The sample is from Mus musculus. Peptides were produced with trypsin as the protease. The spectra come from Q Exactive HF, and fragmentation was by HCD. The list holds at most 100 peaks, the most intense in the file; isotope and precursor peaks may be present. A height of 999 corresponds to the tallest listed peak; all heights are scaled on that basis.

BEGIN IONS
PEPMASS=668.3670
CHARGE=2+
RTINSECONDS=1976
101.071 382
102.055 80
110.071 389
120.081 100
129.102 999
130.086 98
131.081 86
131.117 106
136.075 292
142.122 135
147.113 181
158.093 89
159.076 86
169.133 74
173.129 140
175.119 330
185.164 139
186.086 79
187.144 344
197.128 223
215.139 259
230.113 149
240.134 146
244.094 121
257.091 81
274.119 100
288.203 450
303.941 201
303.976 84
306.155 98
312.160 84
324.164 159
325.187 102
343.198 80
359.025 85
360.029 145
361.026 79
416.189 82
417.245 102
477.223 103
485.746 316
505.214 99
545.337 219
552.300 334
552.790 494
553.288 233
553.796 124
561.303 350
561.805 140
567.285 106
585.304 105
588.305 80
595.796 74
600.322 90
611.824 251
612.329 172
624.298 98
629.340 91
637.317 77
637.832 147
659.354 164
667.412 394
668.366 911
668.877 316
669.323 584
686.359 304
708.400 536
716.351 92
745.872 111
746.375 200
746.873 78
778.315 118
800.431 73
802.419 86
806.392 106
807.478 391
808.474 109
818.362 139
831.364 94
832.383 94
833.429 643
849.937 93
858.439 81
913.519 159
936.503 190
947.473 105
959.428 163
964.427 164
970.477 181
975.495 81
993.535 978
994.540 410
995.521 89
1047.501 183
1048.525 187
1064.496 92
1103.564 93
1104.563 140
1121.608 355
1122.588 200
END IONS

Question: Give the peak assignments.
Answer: 101.071 imm. Q, 102.055 imm. E, 136.075 imm. Y, 158.093 y1-17, 175.119 y1, 186.086 internal QG, 187.144 a2, 197.128 b2-18, 215.139 b2, 230.113 internal TQ, 288.203 y2, 325.187 b3-18, 343.198 b3, 417.245 y3, 545.337 y4, 552.300 y9-18(2+), 552.790 y9-17(2+), 553.288 y9-17(2+) M+1, 561.303 y9(2+), 561.805 y9(2+) M+1, 611.824 y10(2+), 612.329 y10(2+) M+1, 659.354 parent-18(2+), 668.366 parent(2+), 708.400 y5, 807.478 y6, 808.474 y6 M+1, 936.503 y7, 993.535 y8, 994.540 y8 M+1, 1048.525 b9, 1103.564 y9-18, 1104.563 y9-17, 1121.608 y9

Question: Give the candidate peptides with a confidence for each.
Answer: LTQGEVYKELR, 0.99

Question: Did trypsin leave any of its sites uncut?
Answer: The count is 1, after K8.

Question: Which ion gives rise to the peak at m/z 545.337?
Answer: Peak m/z 545.337 -> y4: the last 4 residues (KELR), charge 1+.

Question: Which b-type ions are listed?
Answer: b2, b3 and b9.